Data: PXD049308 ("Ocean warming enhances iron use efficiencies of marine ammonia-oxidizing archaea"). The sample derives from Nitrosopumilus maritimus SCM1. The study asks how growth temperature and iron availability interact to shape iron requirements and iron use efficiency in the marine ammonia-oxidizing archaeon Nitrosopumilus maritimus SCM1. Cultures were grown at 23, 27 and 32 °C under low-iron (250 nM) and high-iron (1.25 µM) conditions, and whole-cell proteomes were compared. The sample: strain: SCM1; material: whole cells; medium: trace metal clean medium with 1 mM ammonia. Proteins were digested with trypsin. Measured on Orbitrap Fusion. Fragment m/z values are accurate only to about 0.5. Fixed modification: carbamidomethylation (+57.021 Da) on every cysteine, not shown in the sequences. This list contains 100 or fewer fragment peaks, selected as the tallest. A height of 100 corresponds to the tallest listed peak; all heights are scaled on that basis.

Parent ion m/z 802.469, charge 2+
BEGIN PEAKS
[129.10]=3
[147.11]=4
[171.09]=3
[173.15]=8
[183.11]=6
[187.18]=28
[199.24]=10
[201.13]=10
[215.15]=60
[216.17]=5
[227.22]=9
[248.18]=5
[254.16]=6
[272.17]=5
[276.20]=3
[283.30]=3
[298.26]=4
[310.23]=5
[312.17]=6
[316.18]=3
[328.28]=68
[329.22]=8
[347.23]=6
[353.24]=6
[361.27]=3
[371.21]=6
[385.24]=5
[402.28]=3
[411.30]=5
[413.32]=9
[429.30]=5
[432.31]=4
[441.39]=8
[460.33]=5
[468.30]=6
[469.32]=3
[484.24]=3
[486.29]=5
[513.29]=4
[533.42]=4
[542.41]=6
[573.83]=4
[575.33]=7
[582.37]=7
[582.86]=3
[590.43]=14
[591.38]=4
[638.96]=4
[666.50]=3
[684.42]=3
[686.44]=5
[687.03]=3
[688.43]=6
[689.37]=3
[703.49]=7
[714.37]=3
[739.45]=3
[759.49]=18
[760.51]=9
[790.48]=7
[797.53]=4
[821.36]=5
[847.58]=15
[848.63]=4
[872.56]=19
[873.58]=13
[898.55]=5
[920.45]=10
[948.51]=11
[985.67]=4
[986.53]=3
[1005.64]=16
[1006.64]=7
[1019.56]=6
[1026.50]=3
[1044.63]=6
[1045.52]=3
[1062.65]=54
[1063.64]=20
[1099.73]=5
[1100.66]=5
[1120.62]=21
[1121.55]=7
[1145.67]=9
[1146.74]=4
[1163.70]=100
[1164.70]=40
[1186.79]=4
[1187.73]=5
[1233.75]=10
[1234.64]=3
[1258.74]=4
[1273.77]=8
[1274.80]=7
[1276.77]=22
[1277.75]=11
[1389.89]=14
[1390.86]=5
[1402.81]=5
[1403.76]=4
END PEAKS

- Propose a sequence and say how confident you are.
  * TILITGGTGSLGTALTK - 99%

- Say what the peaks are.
  147.11 y1 | 187.18 a2 | 215.15 b2 | 248.18 y2 | 310.23 b3-H2O | 328.28 b3 | 361.27 y3 | 413.32 a4 | 432.31 y4 | 441.39 b4 | 533.42 y5 | 542.41 b5 | 590.43 y6 | 591.38 y6 isotope | 638.96 y14++ | 703.49 y7 | 739.45 b8-H2O | 790.48 y8 | 847.58 y9 | 848.63 y9 isotope | 948.51 y10 | 1005.64 y11 | 1006.64 y11 isotope | 1044.63 y12-H2O | 1045.52 y12-H2O isotope | 1062.65 y12 | 1063.64 y12 isotope | 1145.67 y13-H2O | 1163.70 y13 | 1164.70 y13 isotope | 1258.74 y14-H2O | 1276.77 y14 | 1277.75 y14 isotope | 1389.89 y15 | 1390.86 y15 isotope

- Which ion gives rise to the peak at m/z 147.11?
  Ion y1 is the peak at m/z 147.11: the last residue (K), charge 1+.

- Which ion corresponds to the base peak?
  Peak at m/z 1163.70, assigned y13: the last 13 residues (TGGTGSLGTALTK), charge 1+.

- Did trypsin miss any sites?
  No missed sites.